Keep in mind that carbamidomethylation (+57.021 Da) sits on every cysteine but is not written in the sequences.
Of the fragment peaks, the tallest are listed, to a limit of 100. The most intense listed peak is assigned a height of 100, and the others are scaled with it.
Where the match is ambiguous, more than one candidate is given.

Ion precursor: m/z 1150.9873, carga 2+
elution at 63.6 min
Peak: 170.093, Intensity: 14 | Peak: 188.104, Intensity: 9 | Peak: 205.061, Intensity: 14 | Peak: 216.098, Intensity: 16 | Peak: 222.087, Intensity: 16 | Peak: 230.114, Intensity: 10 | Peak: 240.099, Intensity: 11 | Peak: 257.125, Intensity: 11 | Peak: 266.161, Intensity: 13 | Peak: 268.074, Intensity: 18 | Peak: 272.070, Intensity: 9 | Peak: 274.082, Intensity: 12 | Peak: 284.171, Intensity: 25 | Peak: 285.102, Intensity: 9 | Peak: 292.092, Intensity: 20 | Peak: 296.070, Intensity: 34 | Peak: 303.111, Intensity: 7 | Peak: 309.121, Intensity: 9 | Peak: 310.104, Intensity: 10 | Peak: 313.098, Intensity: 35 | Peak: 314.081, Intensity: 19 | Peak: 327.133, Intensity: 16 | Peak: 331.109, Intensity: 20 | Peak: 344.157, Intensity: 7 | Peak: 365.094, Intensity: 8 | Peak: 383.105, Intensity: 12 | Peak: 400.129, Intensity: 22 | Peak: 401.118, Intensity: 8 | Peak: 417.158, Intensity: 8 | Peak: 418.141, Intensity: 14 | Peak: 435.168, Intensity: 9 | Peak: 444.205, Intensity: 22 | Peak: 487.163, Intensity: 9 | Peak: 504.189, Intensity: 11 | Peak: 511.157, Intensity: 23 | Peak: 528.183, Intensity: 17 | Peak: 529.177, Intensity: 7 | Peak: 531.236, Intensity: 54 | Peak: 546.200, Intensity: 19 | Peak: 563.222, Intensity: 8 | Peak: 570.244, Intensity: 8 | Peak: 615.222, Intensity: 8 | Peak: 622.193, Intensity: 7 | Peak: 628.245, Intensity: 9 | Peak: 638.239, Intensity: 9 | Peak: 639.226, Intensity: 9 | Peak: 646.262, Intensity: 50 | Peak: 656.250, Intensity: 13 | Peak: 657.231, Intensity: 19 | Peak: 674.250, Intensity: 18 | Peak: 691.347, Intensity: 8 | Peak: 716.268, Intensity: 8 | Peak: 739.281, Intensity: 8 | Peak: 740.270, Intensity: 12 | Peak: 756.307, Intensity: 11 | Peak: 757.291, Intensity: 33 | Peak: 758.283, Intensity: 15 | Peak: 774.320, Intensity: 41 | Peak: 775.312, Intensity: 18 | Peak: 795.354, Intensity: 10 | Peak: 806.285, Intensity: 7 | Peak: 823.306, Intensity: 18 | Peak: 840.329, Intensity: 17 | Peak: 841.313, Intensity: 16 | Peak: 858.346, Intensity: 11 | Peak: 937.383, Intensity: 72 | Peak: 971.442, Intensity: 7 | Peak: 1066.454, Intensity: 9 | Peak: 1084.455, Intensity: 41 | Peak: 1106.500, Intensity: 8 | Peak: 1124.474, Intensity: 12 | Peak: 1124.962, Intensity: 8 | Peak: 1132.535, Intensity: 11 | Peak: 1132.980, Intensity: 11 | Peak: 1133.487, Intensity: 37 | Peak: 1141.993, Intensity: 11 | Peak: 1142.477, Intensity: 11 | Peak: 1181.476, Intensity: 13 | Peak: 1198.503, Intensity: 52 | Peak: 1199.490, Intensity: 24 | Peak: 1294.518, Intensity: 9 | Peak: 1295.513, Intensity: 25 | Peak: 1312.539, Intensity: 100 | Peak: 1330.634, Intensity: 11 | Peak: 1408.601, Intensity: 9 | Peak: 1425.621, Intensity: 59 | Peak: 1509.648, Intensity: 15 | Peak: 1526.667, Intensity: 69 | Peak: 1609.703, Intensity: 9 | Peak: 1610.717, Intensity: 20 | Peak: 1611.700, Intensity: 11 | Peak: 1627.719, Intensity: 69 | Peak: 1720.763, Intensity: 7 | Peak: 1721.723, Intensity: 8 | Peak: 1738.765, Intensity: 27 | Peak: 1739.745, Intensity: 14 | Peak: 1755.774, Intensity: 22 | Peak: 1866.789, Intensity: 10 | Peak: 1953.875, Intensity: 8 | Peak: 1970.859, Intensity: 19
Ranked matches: {"[Acetyl]-QCSQQTTLNNFYQDSCHK": 0.80, "none of these": 0.20}
Labelled peaks: 284.171 y_2, 444.205 y_3, 531.236 y_4, 646.262 y_5, 774.320 y_6, 937.383 y_7, 1084.455 y_8, 1198.503 y_9, 1312.539 y_10, 1425.621 y_11, 1526.667 y_12, 1627.719 y_13, 1755.774 y_14, 1970.859 y_16, 331.109 b_2, 418.141 b_3, 546.200 b_4, 674.250 b_5, 775.312 b_6, 266.161 y_2-H2O, 628.245 y_5-H2O, 756.307 y_6-H2O, 1066.454 y_8-H2O, 1181.476 y_9-NH3, 1294.518 y_10-H2O, 1295.513 y_10-NH3, 1408.601 y_11-NH3, 1609.703 y_13-H2O, 1738.765 y_14-NH3, 1866.789 y_15-NH3, 313.098 b_2-H2O, 314.081 b_2-NH3, 400.129 b_3-H2O, 401.118 b_3-NH3, 528.183 b_4-H2O, 529.177 b_4-NH3, 656.250 b_5-H2O, 657.231 b_5-NH3, 757.291 b_6-H2O, 758.283 b_6-NH3, 858.346 b_7-H2O, 1509.648 b_12-H2O, 303.111 a_2, 1141.993 precursor-H2O²⁺, 1142.477 precursor-NH3²⁺, 188.104 internal SQ-CO, 216.098 internal SQ, 230.114 internal QT, 257.125 internal QQ, 344.157 internal SQQ, 504.189 internal CSQQ

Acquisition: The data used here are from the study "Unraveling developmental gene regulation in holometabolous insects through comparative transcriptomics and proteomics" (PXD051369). Derived from Bombyx mori. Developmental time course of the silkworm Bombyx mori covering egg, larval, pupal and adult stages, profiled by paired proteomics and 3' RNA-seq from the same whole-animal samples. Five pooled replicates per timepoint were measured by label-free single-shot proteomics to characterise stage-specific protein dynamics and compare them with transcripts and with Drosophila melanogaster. Recorded for this sample: material: whole animal; time: egg, freshly laid (white); stage: egg. Cleaved with trypsin. Acquisition: HCD on Orbitrap Exploris 480.